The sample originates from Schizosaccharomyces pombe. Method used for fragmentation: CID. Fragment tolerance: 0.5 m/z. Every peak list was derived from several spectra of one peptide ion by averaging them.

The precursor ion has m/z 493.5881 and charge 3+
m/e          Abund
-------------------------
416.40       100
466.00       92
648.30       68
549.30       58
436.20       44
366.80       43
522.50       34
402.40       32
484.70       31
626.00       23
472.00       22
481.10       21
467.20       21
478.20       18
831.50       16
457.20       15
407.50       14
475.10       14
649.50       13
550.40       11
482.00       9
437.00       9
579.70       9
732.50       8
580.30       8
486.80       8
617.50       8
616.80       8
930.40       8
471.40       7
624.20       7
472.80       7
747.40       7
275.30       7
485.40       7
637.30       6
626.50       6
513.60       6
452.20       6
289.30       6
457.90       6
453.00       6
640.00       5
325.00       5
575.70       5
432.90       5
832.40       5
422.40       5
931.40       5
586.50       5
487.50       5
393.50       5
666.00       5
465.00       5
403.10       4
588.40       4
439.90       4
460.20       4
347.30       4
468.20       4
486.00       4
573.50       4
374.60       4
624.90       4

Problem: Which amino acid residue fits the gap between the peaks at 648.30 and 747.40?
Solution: For a gap of 99.10, the match is valine (V), with residue mass 99.07.

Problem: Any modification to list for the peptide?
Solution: Negative.

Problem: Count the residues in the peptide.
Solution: Peptide length = 12 residues.

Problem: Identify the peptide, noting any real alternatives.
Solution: HLHDNDVVLFNR
Conf.: very high, 99%
Runners-up: -

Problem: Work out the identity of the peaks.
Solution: 366.80: b6++ | 416.40: b7++ | 436.20: y3 | 457.20: b8-NH3++ or b8-H2O++ | 466.00: b8++ | 522.50: b9++ | 549.30: y4 | 550.40: y4 isotope | 617.50: b5 | 648.30: y5 | 732.50: b6 | 747.40: y6 | 831.50: b7 | 832.40: b7 isotope | 930.40: b8 | 931.40: b8 isotope

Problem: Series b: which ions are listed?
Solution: b5, b6, b7, b8 and b9.